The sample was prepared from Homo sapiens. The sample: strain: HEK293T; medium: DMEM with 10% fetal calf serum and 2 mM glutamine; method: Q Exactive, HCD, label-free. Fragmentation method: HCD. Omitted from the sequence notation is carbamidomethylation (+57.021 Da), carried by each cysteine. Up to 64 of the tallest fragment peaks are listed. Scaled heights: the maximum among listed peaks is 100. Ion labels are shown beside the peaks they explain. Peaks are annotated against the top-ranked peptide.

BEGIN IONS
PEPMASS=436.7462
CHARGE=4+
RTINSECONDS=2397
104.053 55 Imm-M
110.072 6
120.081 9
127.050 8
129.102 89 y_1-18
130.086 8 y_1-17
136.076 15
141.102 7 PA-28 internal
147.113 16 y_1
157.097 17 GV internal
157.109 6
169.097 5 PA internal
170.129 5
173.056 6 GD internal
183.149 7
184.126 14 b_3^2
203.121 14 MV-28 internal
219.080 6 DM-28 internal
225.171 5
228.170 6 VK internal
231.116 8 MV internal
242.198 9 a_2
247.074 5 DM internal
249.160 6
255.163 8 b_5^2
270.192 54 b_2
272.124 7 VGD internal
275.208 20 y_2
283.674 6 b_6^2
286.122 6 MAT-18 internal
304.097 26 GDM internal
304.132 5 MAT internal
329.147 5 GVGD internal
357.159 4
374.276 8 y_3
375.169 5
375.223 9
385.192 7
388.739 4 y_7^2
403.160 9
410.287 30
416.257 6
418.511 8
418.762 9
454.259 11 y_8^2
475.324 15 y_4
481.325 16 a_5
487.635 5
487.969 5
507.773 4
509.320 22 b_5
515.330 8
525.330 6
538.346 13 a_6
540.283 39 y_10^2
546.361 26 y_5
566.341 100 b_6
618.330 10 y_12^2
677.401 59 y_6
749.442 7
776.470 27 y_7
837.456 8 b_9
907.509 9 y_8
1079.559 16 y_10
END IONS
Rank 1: RLPAAGVGDMVMATVKK
How sure: 0.99
Formula: C75H134N22O21S2
Theoretical neutral mass: 1742.9535 Da
Intensity explained: 81%
Cleavages seen: 13 of 16
Order not shown by the fragments: R1-L2, G8-D9